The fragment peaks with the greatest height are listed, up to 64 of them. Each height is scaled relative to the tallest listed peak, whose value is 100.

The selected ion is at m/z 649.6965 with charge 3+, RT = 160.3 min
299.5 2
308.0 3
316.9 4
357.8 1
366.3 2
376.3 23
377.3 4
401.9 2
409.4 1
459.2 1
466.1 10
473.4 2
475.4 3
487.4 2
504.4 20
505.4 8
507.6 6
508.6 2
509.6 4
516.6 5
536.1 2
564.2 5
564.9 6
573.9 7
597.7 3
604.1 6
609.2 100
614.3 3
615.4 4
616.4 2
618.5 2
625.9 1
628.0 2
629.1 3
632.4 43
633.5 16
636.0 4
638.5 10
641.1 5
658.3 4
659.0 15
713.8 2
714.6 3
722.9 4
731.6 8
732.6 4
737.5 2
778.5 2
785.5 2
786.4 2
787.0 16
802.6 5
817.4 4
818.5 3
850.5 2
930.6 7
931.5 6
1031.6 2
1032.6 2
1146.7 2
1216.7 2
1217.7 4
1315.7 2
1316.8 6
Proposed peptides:
#1 [TMT6plex]-YFNYITNAVQQK[TMT6plex] [high]
Modifications: a TMT 6/10/11-plex tag on the N-terminus and a TMT 6/10/11-plex tag on K12; Elemental formula: C85[13C]8H141N19[15N]2O24; Theoretical neutral mass: 1946.0667 Da; Intensity explained: 65%; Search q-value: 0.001; Protein: 1-phosphatidylinositol 3-phosphate 5-kinase (PIKFYVE, Q9Y2I7); Species: Homo sapiens
Annotation:
- 376.3: y1 +K[TMT6plex]
- 504.4: y2 +Q
- 632.4: y3 +Q
- 316.9: y3^2+
- 731.6: y4 +V
- 366.3: y4^2+
- 802.6: y5 +A
- 509.6: y7^2+ +TN
- 817.4: b4
- 930.6: b5 +I
- 466.1: b5^2+
- 1031.6: b6 +T
- 1216.7: b8 +NA
- 609.2: b8^2+
- 1315.7: b9 +V
- 487.4: y2-NH3
- 615.4: y3-NH3
- 638.5: y9-H2O^2+
- 377.3: y1 iso1
- 505.4: y2 iso1
- 616.4: y3-NH3 iso1
- 633.5: y3 iso1
- 732.6: y4 iso1

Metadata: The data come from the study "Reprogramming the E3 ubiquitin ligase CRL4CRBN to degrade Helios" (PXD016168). Sample: Homo sapiens. The sample: run type: fraction series; strain: Jurkat; material: cells; health: T-cell acute lymphoblastic leukemia cell line; time: 4 hours; tmt channels: vehicle (DMSO) x3, ALV1 1 µM, ALV2 1 µM; fraction: 21. Proteolysis: trypsin. These are CID spectra acquired on Orbitrap Fusion Lumos. Fragment m/z values are accurate only to about 0.5.